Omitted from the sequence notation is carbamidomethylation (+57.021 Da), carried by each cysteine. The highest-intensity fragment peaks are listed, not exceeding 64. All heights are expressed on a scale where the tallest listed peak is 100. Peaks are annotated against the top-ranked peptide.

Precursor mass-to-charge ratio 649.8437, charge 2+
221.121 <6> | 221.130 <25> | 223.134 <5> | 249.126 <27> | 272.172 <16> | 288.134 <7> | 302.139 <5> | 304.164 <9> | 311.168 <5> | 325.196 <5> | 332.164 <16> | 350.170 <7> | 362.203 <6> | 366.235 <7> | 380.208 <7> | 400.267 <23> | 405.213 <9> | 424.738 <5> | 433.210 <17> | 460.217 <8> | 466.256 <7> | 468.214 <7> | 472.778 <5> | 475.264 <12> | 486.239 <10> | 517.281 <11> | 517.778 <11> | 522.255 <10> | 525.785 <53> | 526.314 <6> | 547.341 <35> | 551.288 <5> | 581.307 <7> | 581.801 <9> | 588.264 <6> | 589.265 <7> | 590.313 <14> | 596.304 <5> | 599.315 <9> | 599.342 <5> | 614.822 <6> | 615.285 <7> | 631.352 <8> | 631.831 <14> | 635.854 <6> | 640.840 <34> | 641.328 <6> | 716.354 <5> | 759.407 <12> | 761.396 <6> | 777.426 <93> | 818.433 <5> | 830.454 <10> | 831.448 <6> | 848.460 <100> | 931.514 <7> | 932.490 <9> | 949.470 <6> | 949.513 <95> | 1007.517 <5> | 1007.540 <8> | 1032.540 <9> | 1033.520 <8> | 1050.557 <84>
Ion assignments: -
Possible sequences: unknown

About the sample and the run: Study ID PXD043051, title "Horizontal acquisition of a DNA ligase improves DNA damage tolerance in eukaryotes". The sample was obtained from Adineta vaga. Sample conditions: material: whole animal soluble protein extract. Digested with trypsin. The instrument in this experiment was timsTOF Pro.